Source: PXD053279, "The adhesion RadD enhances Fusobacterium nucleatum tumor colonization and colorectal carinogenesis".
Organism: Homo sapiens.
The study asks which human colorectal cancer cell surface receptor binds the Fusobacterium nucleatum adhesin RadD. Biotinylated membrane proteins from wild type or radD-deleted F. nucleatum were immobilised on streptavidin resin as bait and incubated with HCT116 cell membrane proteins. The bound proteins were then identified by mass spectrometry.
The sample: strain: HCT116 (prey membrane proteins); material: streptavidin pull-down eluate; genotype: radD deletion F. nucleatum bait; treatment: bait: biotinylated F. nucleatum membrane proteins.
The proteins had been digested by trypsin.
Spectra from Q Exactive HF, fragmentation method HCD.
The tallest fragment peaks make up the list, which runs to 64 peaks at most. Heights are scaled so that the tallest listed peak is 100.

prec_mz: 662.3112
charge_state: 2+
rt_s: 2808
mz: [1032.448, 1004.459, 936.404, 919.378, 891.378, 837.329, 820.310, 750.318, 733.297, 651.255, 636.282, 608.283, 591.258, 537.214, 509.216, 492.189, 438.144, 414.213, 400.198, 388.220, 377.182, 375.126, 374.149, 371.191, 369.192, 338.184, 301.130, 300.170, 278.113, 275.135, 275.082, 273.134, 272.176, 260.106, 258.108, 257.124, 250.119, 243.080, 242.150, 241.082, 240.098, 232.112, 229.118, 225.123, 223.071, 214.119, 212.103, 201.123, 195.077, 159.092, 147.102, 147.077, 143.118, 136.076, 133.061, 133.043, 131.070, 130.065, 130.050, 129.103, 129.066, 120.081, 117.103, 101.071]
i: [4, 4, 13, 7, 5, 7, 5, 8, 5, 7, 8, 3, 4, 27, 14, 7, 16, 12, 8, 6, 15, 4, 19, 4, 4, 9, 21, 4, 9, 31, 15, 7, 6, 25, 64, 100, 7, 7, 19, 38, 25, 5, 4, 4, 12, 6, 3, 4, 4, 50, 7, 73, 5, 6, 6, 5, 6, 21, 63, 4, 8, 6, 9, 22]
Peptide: VC(cam)NYVNWIQQ
Match confidence: very strong
Modified residues: carbamidomethylation on C2 | Chemical formula: C59H86N16O17S | Monoisotopic mass: 1322.6078 Da | Mass error: +0.1 ppm | Matched intensity: 76% | Bond coverage: 8 of 9 | Measured neutral mass: 1322.608 Da | Peptide ends: one end was not made by the enzyme | Order not fixed by the main ion series: V1-C2
Peak labels: immonium Q = 101.071; y(1)-H2O = 129.066; y(1)-NH3 = 130.050; immonium C(cam) = 133.043; immonium Y = 136.076; y(1) = 147.077; immonium W = 159.092; internal VN = 214.119; a(2) = 232.112; internal IQ = 242.150; internal NY-CO = 250.119; y(2)-H2O = 257.124; y(2)-NH3 = 258.108; b(2) = 260.106; internal WI-CO = 272.176; internal NW-CO = 273.134; internal C(cam)N = 275.082; y(2) = 275.135; internal NY = 278.113; internal WI = 300.170; internal NW = 301.130; y(3)-NH3 = 371.191; b(3) = 374.149; internal NYV = 377.182; y(3) = 388.220; internal VNW = 400.198; internal NWI = 414.213; internal C(cam)NY = 438.144; a(4) = 509.216; b(4) = 537.214; a(5) = 608.283; b(5) = 636.282; b(6)-NH3 = 733.297; b(6) = 750.318; b(7)-NH3 = 919.378; b(7) = 936.404